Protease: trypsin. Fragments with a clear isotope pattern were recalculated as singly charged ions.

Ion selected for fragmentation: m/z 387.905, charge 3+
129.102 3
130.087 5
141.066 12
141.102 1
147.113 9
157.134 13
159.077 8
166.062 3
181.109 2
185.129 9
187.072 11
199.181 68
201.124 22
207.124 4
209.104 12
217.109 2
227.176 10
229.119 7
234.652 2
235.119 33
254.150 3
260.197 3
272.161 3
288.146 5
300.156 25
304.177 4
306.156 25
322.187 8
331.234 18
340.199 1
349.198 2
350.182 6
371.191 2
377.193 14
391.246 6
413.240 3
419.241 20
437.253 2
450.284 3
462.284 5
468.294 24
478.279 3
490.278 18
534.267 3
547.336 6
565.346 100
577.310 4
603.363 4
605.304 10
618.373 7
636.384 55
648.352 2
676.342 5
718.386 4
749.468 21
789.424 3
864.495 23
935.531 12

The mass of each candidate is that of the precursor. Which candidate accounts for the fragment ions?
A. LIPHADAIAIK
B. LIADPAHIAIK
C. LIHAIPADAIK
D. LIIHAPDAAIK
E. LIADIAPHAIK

E, i.e. LIADIAPHAIK. b and y ions matched in the spectrum: 6 for A, 9 for B, 5 for C, 5 for D and 12 for E.

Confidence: confident
Peak annotations: 147.113 is y1 | 260.197 is y2 | 331.234 is y3 | 468.294 is y4 | 234.652 is y4++ | 565.346 is y5 | 636.384 is y6 | 749.468 is y7 | 864.495 is y8 | 935.531 is y9 | 227.176 is b2 | 413.240 is b4 | 129.102 is y1-H2O | 130.087 is y1-NH3 | 450.284 is y4-H2O | 199.181 is a2 | 157.134 is int(IA-CO) | 159.077 is int(AD-CO) | 181.109 is int(HA-CO) | 185.129 is int(IA) | 187.072 is int(AD) | 201.124 is int(DI-CO) | 207.124 is int(PH-CO) | 209.104 is int(HA) | 229.119 is int(DI) | 235.119 is int(PH) | 300.156 is int(IAD) | 306.156 is int(APH) | 322.187 is int(HAI) | 371.191 is int(ADIA) | 377.193 is int(APHA) | 419.241 is int(IAPH)